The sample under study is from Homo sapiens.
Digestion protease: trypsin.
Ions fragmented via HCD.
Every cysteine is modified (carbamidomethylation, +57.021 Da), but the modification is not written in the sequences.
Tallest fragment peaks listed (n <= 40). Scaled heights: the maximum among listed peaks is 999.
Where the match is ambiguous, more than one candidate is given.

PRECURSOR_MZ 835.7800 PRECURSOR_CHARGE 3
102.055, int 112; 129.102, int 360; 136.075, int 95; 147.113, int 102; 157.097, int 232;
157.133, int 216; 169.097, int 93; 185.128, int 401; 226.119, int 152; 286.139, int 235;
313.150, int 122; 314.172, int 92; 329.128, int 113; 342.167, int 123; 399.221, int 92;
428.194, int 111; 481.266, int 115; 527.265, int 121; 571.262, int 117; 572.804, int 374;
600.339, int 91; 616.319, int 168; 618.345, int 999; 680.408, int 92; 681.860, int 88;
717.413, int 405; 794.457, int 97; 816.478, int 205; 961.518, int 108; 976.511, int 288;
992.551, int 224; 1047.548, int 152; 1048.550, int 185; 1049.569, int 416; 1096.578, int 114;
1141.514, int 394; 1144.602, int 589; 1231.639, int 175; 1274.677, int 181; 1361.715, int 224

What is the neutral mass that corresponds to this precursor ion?
The value is 2504.318 Da, the product of (m/z − 1.00728) and 3.

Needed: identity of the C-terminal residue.
It is lysine (K).

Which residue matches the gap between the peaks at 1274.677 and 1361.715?
The gap amounts to 87.038; the matching residue is serine (S) at residue mass 87.032.

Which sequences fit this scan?
1) LAEPLRGGPTGPQSPACVVPTATTK [99%]

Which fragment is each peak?
147.113,y1
618.345,y6
717.413,y7
816.478,y8
976.511,y9
1047.548,y10
1144.602,y11
572.804,y11(2+)
1231.639,y12
616.319,y12(2+)
1096.578,y22(2+)
185.128,b2
314.172,b3
680.408,b6
794.457,b8
992.551,b10
1049.569,b11
1274.677,b13
1361.715,b14
129.102,y1-H2O
600.339,y6-H2O
157.133,a2
169.097,internal-PA
226.119,internal-PQ
313.150,internal-PQS
329.128,internal-PAC
428.194,internal-PACV
527.265,internal-PACVV
102.055,imm E
1048.550,y10 iso1

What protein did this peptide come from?
Speriolin (SPATC1, Q76KD6), residues 231 to 255.

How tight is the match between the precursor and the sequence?
The calculated m/z equals 835.7758; accordingly, the error equals +5.0 ppm.